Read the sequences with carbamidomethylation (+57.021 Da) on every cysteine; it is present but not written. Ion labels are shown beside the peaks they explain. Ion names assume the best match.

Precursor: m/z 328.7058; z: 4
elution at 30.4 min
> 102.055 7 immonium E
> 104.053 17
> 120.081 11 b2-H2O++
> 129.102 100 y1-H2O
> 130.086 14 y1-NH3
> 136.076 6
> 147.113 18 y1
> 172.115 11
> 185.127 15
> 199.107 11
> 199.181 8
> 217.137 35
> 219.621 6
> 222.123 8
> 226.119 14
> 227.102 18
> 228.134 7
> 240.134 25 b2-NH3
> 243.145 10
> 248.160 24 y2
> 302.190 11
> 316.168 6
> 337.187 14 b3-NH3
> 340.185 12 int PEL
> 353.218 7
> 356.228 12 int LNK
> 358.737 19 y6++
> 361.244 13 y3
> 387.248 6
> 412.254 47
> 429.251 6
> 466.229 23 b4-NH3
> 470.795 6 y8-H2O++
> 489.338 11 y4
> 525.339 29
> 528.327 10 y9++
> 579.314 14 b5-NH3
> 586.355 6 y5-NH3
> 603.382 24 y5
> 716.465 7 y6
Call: QKPELLNKITK (0.99)
Mods: none
Monoisotopic mass: 1310.7922 Da
Precursor mass error: +1.5 ppm
Share of listed intensity explained: 57%
Bonds covered: 7 of 10
From protein: FACT complex subunit SPT16 (SUPT16H, Q9Y5B9)
Observed mass: 1310.794 Da
Order not shown by the fragments: Q1-K2, P3-L5

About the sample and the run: The sample was obtained from Homo sapiens. Sample details: extract: whole proteome; method: triplex SILAC (light/medium/heavy), basic reversed-phase fractionation, Q Exactive; silac mix: light DMSO, medium lenalidomide 1 uM, heavy lenalidomide 10 uM; fraction: 06. Enzyme used for proteolysis: trypsin. Fragmentation used: HCD.